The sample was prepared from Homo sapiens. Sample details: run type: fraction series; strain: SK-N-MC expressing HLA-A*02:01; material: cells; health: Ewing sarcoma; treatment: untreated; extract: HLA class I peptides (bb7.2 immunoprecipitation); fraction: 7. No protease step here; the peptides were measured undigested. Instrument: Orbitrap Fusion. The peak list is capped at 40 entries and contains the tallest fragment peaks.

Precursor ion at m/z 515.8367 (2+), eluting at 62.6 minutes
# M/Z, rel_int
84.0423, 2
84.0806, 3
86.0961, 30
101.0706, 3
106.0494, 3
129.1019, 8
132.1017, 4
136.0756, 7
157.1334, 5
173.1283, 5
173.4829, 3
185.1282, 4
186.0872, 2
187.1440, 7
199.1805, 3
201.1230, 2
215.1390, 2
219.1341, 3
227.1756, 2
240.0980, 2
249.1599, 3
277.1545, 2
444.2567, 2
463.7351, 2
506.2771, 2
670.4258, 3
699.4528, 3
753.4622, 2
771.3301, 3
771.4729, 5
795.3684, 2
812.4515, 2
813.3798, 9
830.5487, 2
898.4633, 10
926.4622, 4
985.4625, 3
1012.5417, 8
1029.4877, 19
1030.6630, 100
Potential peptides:
* SLSRILTKL | high, 99%
Monoisotopic mass: 1029.6546 Da | Share of listed intensity explained: 56% | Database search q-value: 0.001 | From protein: Equilibrative nucleoside transporter 4 (SLC29A4, Q7RTT9) | Location: 214-222
Peak identities: 84.0806 = immonium K-NH3; 86.0961 = immonium L/I; 132.1017 = y1; 173.1283 = a2; 201.1230 = b2; 444.2567 = b4; 670.4258 = b6; 753.4622 = b7-H2O; 771.4729 = b7; 830.5487 = y7; 1030.6630 = p